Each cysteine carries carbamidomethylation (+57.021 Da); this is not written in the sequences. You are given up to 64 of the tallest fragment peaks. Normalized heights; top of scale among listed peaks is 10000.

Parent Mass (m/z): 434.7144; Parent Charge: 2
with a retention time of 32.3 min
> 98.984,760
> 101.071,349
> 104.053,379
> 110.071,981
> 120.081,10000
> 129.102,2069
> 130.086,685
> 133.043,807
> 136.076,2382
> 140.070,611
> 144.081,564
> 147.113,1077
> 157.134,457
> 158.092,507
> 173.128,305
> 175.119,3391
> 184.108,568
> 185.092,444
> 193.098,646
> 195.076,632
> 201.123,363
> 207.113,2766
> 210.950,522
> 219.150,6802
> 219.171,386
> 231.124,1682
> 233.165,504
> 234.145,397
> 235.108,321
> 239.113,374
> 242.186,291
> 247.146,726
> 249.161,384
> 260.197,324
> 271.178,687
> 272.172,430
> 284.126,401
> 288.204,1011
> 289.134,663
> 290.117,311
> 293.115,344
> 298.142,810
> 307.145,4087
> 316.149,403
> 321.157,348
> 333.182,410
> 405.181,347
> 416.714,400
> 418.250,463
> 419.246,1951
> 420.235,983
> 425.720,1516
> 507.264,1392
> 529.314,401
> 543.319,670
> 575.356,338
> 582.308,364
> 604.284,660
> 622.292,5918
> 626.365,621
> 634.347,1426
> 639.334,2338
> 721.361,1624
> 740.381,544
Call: FVDSICK
Estimated probability: 99%
Competing matches: none in contention
PTMs: only the fixed ones; Calculated mass: 867.4160 Da; Error: -2.1 ppm; Explained intensity: 51%; Protein match: Transmembrane protein 135 (TMEM135, Q86UB9); Organism: Homo sapiens; Precursor neutral mass: 867.414 Da; Order not fixed by the main ion series: none
Ions assigned: 147.113 y1, 307.145 y2, 420.235 y3, 507.264 y4, 622.292 y5, 721.361 y6, 247.146 b2, 129.102 y1-H2O, 130.086 y1-NH3, 289.134 y2-H2O, 290.117 y2-NH3, 604.284 y5-H2O, 219.150 a2, 173.128 int. SI-CO, 201.123 int. SI, 120.081 immonium F, 133.043 immonium C(cam)

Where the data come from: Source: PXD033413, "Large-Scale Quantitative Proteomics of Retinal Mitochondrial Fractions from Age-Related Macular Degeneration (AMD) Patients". The specimen is from Homo sapiens. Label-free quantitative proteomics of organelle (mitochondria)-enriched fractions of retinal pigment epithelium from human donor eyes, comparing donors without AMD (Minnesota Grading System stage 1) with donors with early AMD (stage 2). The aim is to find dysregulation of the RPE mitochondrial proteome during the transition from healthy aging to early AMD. Sample details: material: retinal pigment epithelium, organelle-enriched fraction; clinical group: no AMD (Minnesota Grading System stage 1). Peptides were generated by digestion with trypsin. For these measurements the instrument was Orbitrap Fusion Lumos.